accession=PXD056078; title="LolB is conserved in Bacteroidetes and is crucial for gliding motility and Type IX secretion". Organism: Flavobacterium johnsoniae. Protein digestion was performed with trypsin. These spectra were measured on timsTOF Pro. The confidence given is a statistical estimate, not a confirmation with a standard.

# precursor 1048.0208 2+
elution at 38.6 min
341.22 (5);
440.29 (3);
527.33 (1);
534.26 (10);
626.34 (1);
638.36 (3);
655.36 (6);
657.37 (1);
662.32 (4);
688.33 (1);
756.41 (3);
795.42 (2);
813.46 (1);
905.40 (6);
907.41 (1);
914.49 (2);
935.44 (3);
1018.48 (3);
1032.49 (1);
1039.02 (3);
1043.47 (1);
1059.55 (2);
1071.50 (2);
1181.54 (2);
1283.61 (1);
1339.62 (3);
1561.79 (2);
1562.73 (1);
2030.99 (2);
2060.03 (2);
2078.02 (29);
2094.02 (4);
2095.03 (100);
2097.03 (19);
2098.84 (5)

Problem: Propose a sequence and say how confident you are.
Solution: LINVSQTGTYINEQPMMR (99%)

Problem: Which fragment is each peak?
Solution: {"341.22": "b3+", "440.29": "b4+", "527.33": "b5+", "534.26": "y4+", "638.36": "b6-NH3+", "662.32": "y5+", "756.41": "b7+", "813.46": "b8+", "905.40": "y7+", "914.49": "b9+", "1018.48": "y8+", "1039.02": "p-H2O++", "1059.55": "b10-H2O+", "1181.54": "y9+", "1339.62": "y11+", "1561.79": "b14+", "2095.03": "p+"}